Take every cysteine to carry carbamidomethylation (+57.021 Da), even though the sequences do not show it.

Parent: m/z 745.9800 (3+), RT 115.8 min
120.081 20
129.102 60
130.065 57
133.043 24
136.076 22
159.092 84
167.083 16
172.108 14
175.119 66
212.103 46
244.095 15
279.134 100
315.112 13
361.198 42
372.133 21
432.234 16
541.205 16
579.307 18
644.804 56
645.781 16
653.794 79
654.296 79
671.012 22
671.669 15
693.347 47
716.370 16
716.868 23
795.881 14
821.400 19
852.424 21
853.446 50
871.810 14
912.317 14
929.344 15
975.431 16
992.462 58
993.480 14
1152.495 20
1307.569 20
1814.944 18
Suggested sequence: AGDWQCPNPGCGNQNFAWR isolated at M+1
Probability: 90%
Formula: C95H131N31O29S2; Intensity explained: 56%; Bond coverage: 10 of 18; Protein match: RNA-binding protein EWS (EWSR1, Q01844); Neutral mass: 2234.918 Da (M+1 peak)
Peak labels: 120.081 (immonium F); 133.043 (immonium C(cam)); 159.092 (immonium W); 175.119 (y1); 212.103 (PN internal); 244.095 (b3); 315.112 (PGC internal); 361.198 (y2); 372.133 (CPN internal); 432.234 (y3); 541.205 (b5-NH3); 579.307 (y4); 653.794 (y11 2+); 654.296 (y11 2+ iso1); 693.347 (y5); 821.400 (y6); 912.317 (b8-NH3); 929.344 (b8); 975.431 (y8-NH3); 992.462 (y8); 1152.495 (y9)

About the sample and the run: The origin of the sample is Homo sapiens. Sample conditions: material: peripheral blood mononuclear cells; treatment: inflammatory stimulation plus dexamethasone; extract: cytoplasmic proteins. Digestion protease: trypsin. Method used for fragmentation: HCD.